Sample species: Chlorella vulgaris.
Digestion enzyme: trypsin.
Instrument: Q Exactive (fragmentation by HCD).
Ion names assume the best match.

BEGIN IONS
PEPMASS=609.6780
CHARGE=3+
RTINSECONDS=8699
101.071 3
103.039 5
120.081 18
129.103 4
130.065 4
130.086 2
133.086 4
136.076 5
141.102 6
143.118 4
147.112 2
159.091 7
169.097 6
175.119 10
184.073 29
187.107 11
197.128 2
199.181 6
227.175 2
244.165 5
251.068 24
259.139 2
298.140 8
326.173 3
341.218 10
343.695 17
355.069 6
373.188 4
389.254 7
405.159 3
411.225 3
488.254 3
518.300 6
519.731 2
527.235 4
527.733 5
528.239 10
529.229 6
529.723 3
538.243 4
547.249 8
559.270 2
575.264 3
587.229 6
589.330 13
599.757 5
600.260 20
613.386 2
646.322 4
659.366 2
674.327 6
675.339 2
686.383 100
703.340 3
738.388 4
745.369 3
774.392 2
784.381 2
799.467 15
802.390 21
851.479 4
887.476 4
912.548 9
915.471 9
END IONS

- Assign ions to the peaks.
  175.12 y1+
389.25 y3+
589.33 y5+
686.38 y6+
343.70 y6++
799.47 y7+
912.55 y8+
405.16 b3+
575.26 b5+
674.33 b6+
745.37 b7+
802.39 b8+
915.47 b9+
259.14 y2-NH3+
738.39 b8-CH4SO+
784.38 b8-H2O+
851.48 b9-CH4SO+
774.39 a8+
887.48 a9+
141.10 internal-PA-CO
169.10 internal-PA
199.18 internal-II-CO
227.18 internal-II
298.14 internal-PAE
341.22 internal-LGVA
411.23 internal-IPAE
159.09 Imm-W

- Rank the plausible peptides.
    WAM[Oxidation]LGVAGIIIPAELTR | 0.98

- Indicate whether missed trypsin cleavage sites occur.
  None.